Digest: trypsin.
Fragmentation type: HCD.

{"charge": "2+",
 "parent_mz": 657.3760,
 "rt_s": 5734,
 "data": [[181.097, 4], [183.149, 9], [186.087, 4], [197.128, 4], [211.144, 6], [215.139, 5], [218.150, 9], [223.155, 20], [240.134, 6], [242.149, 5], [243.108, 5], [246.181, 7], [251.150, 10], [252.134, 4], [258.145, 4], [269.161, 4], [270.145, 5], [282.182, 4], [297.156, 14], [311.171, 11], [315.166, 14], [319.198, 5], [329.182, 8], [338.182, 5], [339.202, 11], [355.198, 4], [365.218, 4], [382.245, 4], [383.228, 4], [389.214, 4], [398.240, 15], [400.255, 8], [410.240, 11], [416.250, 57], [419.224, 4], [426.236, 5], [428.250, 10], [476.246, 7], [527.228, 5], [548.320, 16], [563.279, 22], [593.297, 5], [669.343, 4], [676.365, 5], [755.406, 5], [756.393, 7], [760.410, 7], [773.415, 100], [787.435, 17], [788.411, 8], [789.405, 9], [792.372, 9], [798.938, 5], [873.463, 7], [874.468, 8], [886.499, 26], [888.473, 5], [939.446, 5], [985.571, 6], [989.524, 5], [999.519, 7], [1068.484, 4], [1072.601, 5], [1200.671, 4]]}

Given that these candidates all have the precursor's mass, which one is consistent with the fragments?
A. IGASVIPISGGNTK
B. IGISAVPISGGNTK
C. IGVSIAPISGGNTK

IGASVIPISGGNTK, choice A. How many b and y ions does each candidate match? 11 for A, 6 for B and 6 for C.

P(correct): 0.99
Assignments: 240.134 is ASV-H2O internal, 242.149 is b3, 258.145 is ASV internal, 311.171 is b4-H2O, 315.166 is GASV internal, 329.182 is b4, 355.198 is PISG internal, 400.255 is a5, 410.240 is b5-H2O, 419.224 is y4, 428.250 is b5, 476.246 is y5, 563.279 is y6, 676.365 is y7, 755.406 is y8-H2O, 756.393 is y8-NH3, 773.415 is y8, 886.499 is y9, 985.571 is y10, 1072.601 is y11
Likely co-fragmented peptide: HIM(ox)EPPAFEVK (2+), giving 246.181 is y2, 251.150 is b2, 527.228 is b4, 787.435 is y7, 792.372 is b7, 939.446 is b8, 1068.484 is b9